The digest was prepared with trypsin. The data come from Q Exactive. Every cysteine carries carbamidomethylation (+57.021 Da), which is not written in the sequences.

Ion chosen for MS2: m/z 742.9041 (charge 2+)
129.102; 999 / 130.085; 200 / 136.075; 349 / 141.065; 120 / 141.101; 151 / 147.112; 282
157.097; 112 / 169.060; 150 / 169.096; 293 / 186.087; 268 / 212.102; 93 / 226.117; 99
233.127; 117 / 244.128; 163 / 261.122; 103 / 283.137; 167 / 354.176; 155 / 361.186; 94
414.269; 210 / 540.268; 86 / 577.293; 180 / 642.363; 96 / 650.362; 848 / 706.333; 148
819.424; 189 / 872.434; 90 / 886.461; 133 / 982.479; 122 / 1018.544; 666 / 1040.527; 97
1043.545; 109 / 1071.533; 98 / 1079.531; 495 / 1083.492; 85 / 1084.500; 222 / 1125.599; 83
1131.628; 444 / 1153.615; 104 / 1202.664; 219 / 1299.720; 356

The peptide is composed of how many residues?
Residues: 14.

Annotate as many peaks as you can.
y1 +K 147.112; y4 +PGL 414.269; y6 +PM 642.363; y9 +GYR 1018.544; y10 +L 1131.628; y11 +A 1202.664; y12 +P 1299.720; y12++ 650.362; b2 +AN 186.087; b3 +P 283.137; b4 +A 354.176; b10 1071.533; y1-H2O 129.102; y1-NH3 130.085; b2-NH3 169.060; a10 1043.545; int PA-CO 141.101; int PA 169.096; int NP 212.102; immonium Y 136.075

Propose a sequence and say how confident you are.
ANPALGYRPMPGLK [0.99]

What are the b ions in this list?
b2, b3, b4 and b10.

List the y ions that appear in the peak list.
y1, y4, y6, y9, y10, y11 and y12.

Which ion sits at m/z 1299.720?
It is y12 at m/z 1299.720: the last 12 residues (PALGYRPMPGLK), charge 1+.